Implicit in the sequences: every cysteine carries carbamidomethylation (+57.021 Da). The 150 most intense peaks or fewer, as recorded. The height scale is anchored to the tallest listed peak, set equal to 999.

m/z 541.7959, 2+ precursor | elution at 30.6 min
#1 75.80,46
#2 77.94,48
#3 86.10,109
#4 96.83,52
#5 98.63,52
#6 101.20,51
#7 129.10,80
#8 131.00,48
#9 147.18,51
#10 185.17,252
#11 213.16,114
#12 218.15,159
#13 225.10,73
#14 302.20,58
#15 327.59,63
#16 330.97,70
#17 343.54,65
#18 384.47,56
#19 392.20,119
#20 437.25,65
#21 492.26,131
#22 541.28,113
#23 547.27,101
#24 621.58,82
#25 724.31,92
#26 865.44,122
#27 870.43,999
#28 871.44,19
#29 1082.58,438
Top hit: VISHVEAEAK (99%)
Elemental formula: C47H79N13O16
Share of listed intensity explained: 75%
Bonds covered: 6 of 9
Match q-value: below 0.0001
Neutral mass: 1081.577 Da
Stretches of unproven order: E6-E8, A9-K10
Annotated peaks:
86.10 → L/I immonium
129.10 → y1-18
185.17 → a2
213.16 → b2
218.15 → y2
225.10 → int(SH)
392.20 → y7^2
437.25 → b4
492.26 → y9^2
547.27 → y5
865.44 → b8
870.43 → y8
871.44 → y8 iso1
1082.58 → precursor

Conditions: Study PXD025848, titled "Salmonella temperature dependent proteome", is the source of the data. Sampled organism(s): Salmonella enterica subsp. enterica serovar Typhimurium str. 14028S. Recorded for this sample: strain: 14028s (NCTC 12023); genotype: wild type; material: whole cell lysate; treatment: growth temperature 20 °C; medium: LB medium. Proteolysis: trypsin. For these measurements the instrument was Q Exactive.